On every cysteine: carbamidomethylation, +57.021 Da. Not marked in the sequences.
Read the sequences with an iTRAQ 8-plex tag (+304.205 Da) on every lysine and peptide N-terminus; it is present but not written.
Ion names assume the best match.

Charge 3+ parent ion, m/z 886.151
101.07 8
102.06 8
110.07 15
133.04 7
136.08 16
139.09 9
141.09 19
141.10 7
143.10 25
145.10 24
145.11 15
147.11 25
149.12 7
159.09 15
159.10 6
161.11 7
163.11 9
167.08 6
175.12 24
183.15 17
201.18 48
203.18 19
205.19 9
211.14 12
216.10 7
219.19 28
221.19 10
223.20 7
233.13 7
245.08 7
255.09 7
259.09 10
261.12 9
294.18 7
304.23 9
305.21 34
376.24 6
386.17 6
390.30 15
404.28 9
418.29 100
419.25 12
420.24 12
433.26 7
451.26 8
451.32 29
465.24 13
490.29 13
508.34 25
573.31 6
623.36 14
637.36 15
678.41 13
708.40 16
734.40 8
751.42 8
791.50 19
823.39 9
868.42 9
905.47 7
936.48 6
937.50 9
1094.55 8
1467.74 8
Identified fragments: 418.29 [b1] | 305.21 [intact tag] | 451.32 [y1] | 508.34 [y2] | 791.50 [b4] | 136.08 [immonium Y] | 390.30 [a1] | 159.09 [immonium W] | 623.36 [y3] | 678.41 [b3] | 937.50 [y5] | 751.42 [y4] | 734.40 [y4-NH3] | 101.07 [immonium Q]
Top candidate: IPYLPITNFNQNWQDGK - confident
Chemical formula: C109[13C]14H186N30[15N]2O33
Calculated mass: 2655.4270 Da
Intensity explained: 34%
Bonds covered: 8 of 16
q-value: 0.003
Protein match: Filamin-B (FLNB, O75369)
Organism: Homo sapiens
Neutral mass: 2655.431 Da

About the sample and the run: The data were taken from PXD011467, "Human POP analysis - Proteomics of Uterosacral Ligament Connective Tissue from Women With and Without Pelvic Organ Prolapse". Species of origin: Homo sapiens. Sample details: material: uterosacral ligament connective tissue. The digestion used trypsin. Which instrument? Q Exactive.